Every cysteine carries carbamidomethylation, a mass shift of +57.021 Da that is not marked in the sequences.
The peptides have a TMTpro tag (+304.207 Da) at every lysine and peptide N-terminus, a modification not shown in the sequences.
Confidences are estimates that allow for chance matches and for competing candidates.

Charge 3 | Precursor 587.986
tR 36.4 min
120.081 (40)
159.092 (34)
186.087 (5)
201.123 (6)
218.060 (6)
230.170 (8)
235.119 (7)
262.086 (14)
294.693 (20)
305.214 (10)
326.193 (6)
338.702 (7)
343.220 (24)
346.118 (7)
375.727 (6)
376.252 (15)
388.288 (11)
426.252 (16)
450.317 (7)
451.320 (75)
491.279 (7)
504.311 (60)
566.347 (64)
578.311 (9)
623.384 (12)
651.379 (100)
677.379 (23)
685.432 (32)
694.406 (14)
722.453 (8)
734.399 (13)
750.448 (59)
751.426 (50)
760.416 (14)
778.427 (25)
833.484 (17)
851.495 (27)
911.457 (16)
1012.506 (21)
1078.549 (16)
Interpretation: AQFVTCGQDK 0.99
Molecular formula: C64[13C]14H126N16[15N]4O23S | Calculated mass: 1760.9377 Da | Bonds covered: 9 of 9 | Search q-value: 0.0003 | Species: Mus musculus
Annotation: 120.08: imm F | 186.09: int(GQ) | 201.12: int(VT) | 218.06: int(CG) | 262.09: int(TC) | 305.21: intact tag | 338.70: y3-H2O++ | 346.12: int(CGQ) | 376.25: b1 | 451.32: y1 | 504.31: b2 | 566.35: y2 | 623.38: a3 | 651.38: b3 | 677.38: y3-NH3 | 694.41: y3 | 722.45: a4 | 734.40: y4-NH3 | 750.45: b4 | 751.43: y4 | 833.48: b5-H2O | 851.50: b5 | 911.46: y5 | 1012.51: y6

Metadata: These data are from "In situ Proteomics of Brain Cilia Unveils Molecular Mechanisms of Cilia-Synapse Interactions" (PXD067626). The sample was taken from Mus musculus. Conditions of this sample: extract: streptavidin-enriched biotinylated proteins; fraction: fraction 7. Enzyme: trypsin. Fragmentation: HCD.